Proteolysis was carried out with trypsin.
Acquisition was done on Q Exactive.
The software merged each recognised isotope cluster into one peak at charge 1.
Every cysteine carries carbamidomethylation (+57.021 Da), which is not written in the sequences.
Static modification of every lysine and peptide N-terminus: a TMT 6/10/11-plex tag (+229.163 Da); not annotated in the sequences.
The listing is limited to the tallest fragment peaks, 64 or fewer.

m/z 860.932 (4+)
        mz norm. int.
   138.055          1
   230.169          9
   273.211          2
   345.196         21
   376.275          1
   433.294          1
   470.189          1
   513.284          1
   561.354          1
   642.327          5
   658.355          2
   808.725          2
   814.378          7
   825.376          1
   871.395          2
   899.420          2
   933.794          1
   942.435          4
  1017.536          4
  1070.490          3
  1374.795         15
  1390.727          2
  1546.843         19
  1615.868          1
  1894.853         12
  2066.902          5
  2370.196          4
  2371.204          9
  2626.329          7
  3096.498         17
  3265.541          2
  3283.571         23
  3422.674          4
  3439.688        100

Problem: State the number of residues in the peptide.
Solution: The peptide is 26 residues long.

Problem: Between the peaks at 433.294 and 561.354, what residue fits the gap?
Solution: Observed difference: 128.060. Matching residue: glutamine (Q). Residue mass: 128.059.

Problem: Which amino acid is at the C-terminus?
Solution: Residue: lysine (K).

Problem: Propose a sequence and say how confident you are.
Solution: DPAEGDGAQPEETPRDGDKPEETQGK (0.99)

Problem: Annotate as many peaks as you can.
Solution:
m/z 345.196: b1
m/z 1546.843: y10
m/z 3096.498: y25
m/z 1374.795: y8
m/z 1894.853: b16
m/z 230.169: intact tag
m/z 2371.204: y17
m/z 814.378: b6
m/z 642.327: b4
m/z 2066.902: b18
m/z 1017.536: y7
m/z 942.435: b8
m/z 1070.490: b9
m/z 871.395: b7
m/z 808.725: b19+++
m/z 433.294: y2
m/z 513.284: b3
m/z 933.794: y22+++
m/z 376.275: y1
m/z 561.354: y3
m/z 470.189: internal PAEGD